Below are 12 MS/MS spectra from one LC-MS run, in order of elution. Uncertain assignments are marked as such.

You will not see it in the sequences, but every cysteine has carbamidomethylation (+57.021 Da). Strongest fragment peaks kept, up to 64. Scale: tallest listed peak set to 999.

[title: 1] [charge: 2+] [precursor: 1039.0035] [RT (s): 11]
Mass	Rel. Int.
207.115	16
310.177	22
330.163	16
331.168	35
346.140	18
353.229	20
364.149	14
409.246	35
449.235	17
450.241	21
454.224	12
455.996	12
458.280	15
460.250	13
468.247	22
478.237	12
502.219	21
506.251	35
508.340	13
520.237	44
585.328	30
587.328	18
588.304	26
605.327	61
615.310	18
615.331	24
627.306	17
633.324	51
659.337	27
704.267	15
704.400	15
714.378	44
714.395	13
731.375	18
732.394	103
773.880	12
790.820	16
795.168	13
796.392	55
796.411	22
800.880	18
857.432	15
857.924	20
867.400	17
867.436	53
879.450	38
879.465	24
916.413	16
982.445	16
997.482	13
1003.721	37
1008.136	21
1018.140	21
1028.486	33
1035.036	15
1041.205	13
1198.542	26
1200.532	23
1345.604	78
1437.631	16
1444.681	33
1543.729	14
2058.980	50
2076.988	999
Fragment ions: 310.18 is y2 +YK; 409.25 is y3 +V; 659.34 is y5 +YS; 796.39 is y6 +H; 867.44 is y7 +A; 982.45 is y8 +D; 1198.54 is y10 +SE; 1345.60 is y11 +F; 1444.68 is y12 +V; 1543.73 is y13 +V; 800.88 is y14 2+ +G; 857.43 is y15 2+ +I; 364.15 is b3 +FSE; 633.32 is b6 +IGV; 732.39 is b7 +V; 879.47 is b8 +F; 346.14 is b3-H2O; 615.31 is b6-H2O; 714.38 is b7-H2O; 207.12 is a2; 605.33 is a6; 704.40 is a7; 2076.99 is prec; 330.16 is int. SEI
Proposed peptide: FSEIGVVFSEDAHYSVYK
Assignment confidence: very strong
Chemical formula: C97H137N21O30
Monoisotopic mass: 2075.9840 Da
From protein: Aspartate aminotransferase family protein (D1632_01490, A0A3M7LGL5)
Protein's organism: Chryseobacterium nematophagum

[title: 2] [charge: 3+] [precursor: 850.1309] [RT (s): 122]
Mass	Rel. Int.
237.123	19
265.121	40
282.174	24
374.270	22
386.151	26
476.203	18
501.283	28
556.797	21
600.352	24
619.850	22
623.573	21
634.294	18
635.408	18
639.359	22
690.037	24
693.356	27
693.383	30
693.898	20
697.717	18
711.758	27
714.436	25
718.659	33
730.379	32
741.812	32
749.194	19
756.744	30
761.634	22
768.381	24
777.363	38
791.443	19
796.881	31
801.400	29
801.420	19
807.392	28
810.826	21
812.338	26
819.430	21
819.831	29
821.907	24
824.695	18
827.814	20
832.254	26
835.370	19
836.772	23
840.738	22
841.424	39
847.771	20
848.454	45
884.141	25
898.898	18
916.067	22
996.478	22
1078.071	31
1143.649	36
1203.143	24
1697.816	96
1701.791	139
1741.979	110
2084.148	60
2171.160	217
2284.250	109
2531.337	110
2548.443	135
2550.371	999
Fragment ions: 600.35 is y10 2+; 693.38 is y12 2+ +GE; 1741.98 is y15 +KVE; 2084.15 is y18 +ENV; 2171.16 is y19 +S; 2284.25 is y20 +I; 265.12 is b2 +TY; 807.39 is b7; 801.42 is b14-NH3 2+; 237.12 is a2
Proposed peptide: TYISENVKVEGELRSEVQLNIK
Assignment confidence: strong
Chemical formula: C111H186N30O38
Monoisotopic mass: 2547.3544 Da
From protein: Small ribosomal subunit protein uS13 (rpsM, A0A3M7LHV1)
Protein's organism: Chryseobacterium nematophagum

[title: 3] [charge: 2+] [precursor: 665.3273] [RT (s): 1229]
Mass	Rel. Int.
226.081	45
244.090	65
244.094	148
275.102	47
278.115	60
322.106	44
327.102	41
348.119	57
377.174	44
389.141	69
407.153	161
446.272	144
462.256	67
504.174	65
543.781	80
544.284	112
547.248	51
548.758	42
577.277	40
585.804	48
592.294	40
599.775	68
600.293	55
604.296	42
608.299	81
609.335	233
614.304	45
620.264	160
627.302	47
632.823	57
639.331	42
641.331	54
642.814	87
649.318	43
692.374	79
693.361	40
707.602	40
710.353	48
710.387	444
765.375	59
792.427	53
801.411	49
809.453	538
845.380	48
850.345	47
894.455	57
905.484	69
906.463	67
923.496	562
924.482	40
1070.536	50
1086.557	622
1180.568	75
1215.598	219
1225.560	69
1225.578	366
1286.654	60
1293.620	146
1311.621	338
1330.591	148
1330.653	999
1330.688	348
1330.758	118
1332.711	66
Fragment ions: 446.27 is y4; 609.34 is y5 +Y; 710.39 is y6 +T; 809.45 is y7 +V; 923.50 is y8 +N; 462.26 is y8 2+; 1086.56 is y9 +Y; 543.78 is y9 2+; 1215.60 is y10 +E; 608.30 is y10 2+; 244.09 is b2 +NE; 407.15 is b3 +Y; 620.26 is b5 +NV; 692.37 is y6-H2O; 693.36 is y6-NH3; 792.43 is y7-NH3; 905.48 is y8-H2O; 906.46 is y8-NH3; 226.08 is b2-H2O; 389.14 is b3-H2O; 504.17 is b4-NH3; 278.12 is int. YN
Proposed peptide: NEYNVTYNGKK
Assignment confidence: very strong
Chemical formula: C58H88N16O20
Monoisotopic mass: 1328.6361 Da
From protein: Outer membrane lipoprotein carrier protein LolA (D1631_10595, A0A3M7LB71)
Protein's organism: Chryseobacterium nematophagum

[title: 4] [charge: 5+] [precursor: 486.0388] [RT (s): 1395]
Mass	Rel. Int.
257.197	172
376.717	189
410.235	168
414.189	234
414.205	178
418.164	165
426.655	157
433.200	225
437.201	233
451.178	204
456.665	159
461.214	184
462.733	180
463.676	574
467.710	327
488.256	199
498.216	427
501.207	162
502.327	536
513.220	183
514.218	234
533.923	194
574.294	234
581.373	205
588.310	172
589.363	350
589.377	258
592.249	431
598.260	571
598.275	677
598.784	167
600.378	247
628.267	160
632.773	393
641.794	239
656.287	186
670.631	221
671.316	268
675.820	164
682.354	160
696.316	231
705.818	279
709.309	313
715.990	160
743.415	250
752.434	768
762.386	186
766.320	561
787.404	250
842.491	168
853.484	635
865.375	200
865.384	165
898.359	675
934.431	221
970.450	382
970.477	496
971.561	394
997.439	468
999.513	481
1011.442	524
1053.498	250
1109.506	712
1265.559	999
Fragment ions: 502.33 is y4; 589.36 is y5 +S; 752.43 is y6 +Y; 376.72 is y6 2+; 853.48 is y7 +T; 671.32 is b7; 865.38 is b9 +HG; 433.20 is b9 2+; 513.22 is b10 2+ +C; 598.26 is b12 2+ +IG; 641.79 is b13 2+ +S; 705.82 is b15 2+ +AG; 257.20 is y2-H2O; 999.51 is y8-NH3; 632.77 is b13-H2O 2+
Proposed peptide: VGGDRDAHGCIGSAGYTYSQVKK
Assignment confidence: strong
Chemical formula: C102H160N32O35S
Monoisotopic mass: 2425.1445 Da

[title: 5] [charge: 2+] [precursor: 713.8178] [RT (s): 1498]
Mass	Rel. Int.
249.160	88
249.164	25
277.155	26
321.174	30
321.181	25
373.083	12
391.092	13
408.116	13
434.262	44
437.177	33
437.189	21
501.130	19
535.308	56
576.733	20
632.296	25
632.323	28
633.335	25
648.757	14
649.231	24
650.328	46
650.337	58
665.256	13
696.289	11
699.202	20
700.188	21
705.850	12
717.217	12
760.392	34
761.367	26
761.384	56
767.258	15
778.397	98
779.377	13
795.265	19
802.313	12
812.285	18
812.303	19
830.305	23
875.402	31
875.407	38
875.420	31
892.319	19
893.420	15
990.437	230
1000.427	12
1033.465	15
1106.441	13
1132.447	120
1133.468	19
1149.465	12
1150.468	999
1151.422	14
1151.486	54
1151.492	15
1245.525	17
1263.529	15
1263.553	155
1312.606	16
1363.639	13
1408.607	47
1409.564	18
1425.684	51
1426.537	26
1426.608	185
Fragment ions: 1150.47 is y9; 1263.55 is y10 +I; 277.16 is b2 +YI; 1132.45 is y9-H2O; 1245.53 is y10-H2O; 249.16 is a2; 1426.61 is prec
Proposed peptide: YIEDDYNFYGK
Assignment confidence: weak

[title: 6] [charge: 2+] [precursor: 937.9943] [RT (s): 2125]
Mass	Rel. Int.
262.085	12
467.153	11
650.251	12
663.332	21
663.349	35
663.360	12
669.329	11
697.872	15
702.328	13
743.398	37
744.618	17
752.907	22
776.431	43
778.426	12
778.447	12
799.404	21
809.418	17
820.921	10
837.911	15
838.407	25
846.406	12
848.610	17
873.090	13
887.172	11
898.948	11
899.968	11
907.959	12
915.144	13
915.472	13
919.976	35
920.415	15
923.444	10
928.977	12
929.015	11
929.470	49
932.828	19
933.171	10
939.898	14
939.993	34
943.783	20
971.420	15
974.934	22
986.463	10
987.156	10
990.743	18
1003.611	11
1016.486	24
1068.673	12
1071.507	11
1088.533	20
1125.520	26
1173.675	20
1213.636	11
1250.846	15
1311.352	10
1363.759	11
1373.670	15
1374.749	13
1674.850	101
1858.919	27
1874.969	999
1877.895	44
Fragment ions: 663.35 is y5; 776.43 is y6 +I; 1173.68 is y10; 1374.75 is y13 +GGS; 809.42 is y15 2+ +DQ; 1674.85 is y16 +G; 837.91 is y16 2+; 986.46 is b11; 743.40 is y14-NH3 2+; 928.98 is prec-H2O 2+; 929.47 is prec-NH3 2+; 1874.97 is prec; 838.41 is y16 2+ isotope
Proposed peptide: SLGDQGGSGNLIICEVKK
Assignment confidence: strong
Chemical formula: C78H135N23O28S
Monoisotopic mass: 1873.9568 Da

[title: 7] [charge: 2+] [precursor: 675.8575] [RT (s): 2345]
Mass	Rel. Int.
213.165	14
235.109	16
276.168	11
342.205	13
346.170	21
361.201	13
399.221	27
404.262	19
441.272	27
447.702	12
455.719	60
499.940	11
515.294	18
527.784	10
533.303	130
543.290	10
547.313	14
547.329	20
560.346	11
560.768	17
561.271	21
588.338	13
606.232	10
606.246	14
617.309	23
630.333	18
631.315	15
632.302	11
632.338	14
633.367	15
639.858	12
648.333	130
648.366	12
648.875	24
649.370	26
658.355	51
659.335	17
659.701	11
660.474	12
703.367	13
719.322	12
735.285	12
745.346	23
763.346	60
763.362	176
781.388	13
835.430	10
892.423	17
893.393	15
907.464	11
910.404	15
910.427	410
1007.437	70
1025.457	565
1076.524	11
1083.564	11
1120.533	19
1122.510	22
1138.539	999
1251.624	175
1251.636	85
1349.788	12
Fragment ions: 910.43 is y8; 455.72 is y8 2+; 1025.46 is y9 +D; 1138.54 is y10 +L; 1251.64 is y11 +I; 441.27 is b4; 893.39 is y8-NH3; 1007.44 is y9-H2O; 1120.53 is y10-H2O; 560.77 is y10-H2O 2+; 561.27 is y10-NH3 2+; 617.31 is y11-H2O 2+
Proposed peptide: VILDQYIMNGGK
Assignment confidence: strong
Chemical formula: C60H99N15O18S
Monoisotopic mass: 1349.7013 Da
From protein: Gliding motility-associated ABC transporter substrate-binding protein GldG (gldG, A0A3M7LAV2)
Protein's organism: Chryseobacterium nematophagum

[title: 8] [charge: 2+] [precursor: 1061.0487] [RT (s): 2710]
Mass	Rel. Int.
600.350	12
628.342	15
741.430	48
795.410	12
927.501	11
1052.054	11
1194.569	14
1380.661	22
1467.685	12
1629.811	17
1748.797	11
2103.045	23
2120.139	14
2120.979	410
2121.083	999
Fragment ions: 795.41 is y6; 1194.57 is y10; 1380.66 is y11 +W; 628.34 is b5; 741.43 is b6 +L; 927.50 is b7 +W; 600.35 is a5; 1052.05 is prec-H2O 2+; 2121.08 is prec
Proposed peptide: ILYTHLWEGNVTQVYER
Assignment confidence: strong
Chemical formula: C98H145N25O28
Monoisotopic mass: 2120.0691 Da

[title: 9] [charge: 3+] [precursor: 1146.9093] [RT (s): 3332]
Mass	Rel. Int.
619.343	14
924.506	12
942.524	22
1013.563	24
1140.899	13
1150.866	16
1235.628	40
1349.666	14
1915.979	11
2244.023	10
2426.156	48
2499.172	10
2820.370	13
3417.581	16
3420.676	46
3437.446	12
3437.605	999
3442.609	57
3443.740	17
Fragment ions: 619.34 is y6; 1235.63 is y11; 1349.67 is y12 +N; 2426.16 is y23; 942.52 is b9; 1013.56 is b10 +A; 1915.98 is b19; 2820.37 is b27; 1140.90 is prec-H2O 3+
Proposed peptide: ISNSILNTVAPNSSAFIDASSNPEYNLSTNIGK
Assignment confidence: weak

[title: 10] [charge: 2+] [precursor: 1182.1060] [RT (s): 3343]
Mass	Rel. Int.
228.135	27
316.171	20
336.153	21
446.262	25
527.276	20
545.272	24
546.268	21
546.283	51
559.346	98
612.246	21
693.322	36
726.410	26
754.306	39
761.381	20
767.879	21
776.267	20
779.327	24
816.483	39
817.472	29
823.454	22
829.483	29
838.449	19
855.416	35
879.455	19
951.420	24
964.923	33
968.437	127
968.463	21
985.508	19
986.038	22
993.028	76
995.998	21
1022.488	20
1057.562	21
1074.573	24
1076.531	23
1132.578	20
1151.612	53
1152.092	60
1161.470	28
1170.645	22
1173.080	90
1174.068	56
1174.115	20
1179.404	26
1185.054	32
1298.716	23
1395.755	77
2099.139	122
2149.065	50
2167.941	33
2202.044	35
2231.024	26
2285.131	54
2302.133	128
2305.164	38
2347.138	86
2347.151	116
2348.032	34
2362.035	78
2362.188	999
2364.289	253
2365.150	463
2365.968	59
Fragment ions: 446.26 is y4; 559.35 is y5 +L; 829.48 is y8 +GNV; 1057.56 is y10 +NN; 1170.65 is y11 +L; 1298.72 is y12 +Q; 1395.76 is y13 +P; 2149.07 is y19; 968.44 is b8; 693.32 is b6-H2O; 951.42 is b8-NH3; 1173.08 is prec-H2O 2+
Proposed peptide: TIFDFSEQPQLNNGNVLEGIK
Assignment confidence: strong
Chemical formula: C105H163N27O35
Monoisotopic mass: 2362.1805 Da

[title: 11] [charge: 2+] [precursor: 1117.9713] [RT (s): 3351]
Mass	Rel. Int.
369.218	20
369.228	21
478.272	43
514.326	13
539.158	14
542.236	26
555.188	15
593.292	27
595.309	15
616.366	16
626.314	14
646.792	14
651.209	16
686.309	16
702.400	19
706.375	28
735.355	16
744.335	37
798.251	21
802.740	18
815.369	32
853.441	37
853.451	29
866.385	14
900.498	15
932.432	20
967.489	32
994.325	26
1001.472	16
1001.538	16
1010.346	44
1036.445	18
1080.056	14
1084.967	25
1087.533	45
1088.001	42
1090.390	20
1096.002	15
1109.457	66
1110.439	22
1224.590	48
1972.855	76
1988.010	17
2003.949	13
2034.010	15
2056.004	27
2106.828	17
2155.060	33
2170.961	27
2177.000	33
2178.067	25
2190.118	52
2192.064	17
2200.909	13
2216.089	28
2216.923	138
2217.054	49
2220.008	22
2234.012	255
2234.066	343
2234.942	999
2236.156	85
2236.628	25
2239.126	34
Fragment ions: 478.27 is y4; 593.29 is y5 +D; 706.38 is y6 +L; 853.45 is y7 +F; 967.49 is y8 +N; 1224.59 is y10 +EQ; 1972.86 is y16; 651.21 is b5; 798.25 is b6 +M[Oxidation]; 994.33 is b8-NH3; 1109.46 is prec-NH3 2+; 2234.94 is prec
Proposed peptide: MMCNNM[Oxidation]NVEQNFLDMISK
Assignment confidence: strong
Chemical formula: C90H147N25O31S5
Monoisotopic mass: 2233.9298 Da

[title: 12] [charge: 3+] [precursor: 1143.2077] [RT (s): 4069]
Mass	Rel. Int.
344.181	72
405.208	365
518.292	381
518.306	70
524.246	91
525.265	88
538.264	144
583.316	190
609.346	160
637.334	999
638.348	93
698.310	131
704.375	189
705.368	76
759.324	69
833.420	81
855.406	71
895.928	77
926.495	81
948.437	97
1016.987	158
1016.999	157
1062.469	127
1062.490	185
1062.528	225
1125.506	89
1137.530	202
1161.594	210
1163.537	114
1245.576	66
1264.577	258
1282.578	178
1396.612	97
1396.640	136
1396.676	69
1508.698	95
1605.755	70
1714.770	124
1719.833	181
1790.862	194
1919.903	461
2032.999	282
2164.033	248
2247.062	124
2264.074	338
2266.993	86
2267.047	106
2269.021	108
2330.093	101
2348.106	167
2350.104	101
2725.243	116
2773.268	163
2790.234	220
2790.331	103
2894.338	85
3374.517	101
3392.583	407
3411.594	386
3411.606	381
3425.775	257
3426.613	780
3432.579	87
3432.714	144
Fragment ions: 405.21 is y3 +TER; 518.29 is y4 +I; 704.38 is y5 +W; 833.42 is y6 +E; 948.44 is y7 +D; 1062.49 is y8 +N; 1163.54 is y9 +T; 1264.58 is y10 +T; 698.31 is y11 2+ +M; 1508.70 is y12 +L; 2266.99 is y19; 538.26 is b5; 637.33 is b6 +V; 1062.53 is b10; 1161.59 is b11 +V; 1719.83 is b16; 1790.86 is b17 +A; 1919.90 is b18 +E; 2033.00 is b19 +L; 2164.03 is b20 +M; 344.18 is y5-NH3 2+; 1125.51 is y19-NH3 2+; 2773.27 is y24-H2O; 2247.06 is b21-H2O; 2348.11 is b22-H2O; 1137.53 is prec-NH3 3+; 525.27 is int. PDNVV
Proposed peptide: GIGFYVPDNVVTNDDLAELMTTNDEWITER
Assignment confidence: very strong
Chemical formula: C150H227N37O53S
Monoisotopic mass: 3426.5926 Da
From protein: Beta-ketoacyl-[acyl-carrier-protein] synthase III (fabH, A0A3M7TEI9)
Protein's organism: Chryseobacterium nematophagum

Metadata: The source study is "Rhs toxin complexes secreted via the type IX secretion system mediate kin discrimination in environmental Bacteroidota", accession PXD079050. The analysed material came from Chryseobacterium nematophagum. The sample: material: culture supernatant (secreted proteins); time: overnight culture; extract: TCA precipitation. The protease used was trypsin. These spectra were measured on timsTOF HT.